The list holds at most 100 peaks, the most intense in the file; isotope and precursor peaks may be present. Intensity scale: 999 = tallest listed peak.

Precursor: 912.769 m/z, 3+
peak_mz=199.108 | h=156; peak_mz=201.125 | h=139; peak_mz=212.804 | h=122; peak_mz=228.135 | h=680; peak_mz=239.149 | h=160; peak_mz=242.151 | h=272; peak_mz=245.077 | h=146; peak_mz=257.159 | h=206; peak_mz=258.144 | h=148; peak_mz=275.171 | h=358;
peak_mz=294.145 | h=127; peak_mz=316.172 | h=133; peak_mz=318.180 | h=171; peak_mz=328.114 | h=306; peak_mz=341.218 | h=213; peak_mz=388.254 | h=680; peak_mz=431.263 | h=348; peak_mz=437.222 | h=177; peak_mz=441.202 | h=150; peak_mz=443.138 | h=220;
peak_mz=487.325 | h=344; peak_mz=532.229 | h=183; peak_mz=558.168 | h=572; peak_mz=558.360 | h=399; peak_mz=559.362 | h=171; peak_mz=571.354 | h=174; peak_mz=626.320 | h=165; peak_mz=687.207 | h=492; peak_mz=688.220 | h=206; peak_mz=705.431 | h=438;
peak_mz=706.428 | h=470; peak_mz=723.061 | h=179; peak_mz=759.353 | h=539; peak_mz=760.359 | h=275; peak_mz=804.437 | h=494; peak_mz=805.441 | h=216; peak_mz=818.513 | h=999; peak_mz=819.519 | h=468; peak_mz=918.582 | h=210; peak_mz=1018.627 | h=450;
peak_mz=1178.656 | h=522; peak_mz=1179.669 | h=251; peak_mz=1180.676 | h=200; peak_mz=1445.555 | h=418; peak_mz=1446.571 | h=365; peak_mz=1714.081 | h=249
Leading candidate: VQLTDSDPDDDDELC(+57.02)TVIFAVLQK (prob. 99%)
Modified residues: carbamidomethylation on C15; Theoretical neutral mass: 2735.2848 Da; Backbone bonds with an ion: 12 of 23; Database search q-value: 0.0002
Assigned peaks: 818.51: y7, 228.14: b2, 388.25: y3, 558.17: internal PDDDD, 759.35: b7, 1178.66: y10, 687.21: internal PDDDDE, 819.52: y7 M+1, 1018.63: y9, 705.43: y6, 1445.56: b13, 558.36: y5, 275.17: y2, 431.26: internal VIFA, 487.33: y4, 328.11: internal DPD, 760.36: b7 M+1, 242.15: internal QL, 1179.67: y10 M+1, 443.14: internal DPDD, 341.22: b3, 257.16: y2-H2O, 1180.68: y10 M+2, 318.18: internal FAV, 559.36: y5 M+1, 626.32: b6-H2O, 258.14: y2-NH3, 245.08: internal DE, 201.13: internal TV

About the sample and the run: Digested with trypsin. Fragmentation by HCD.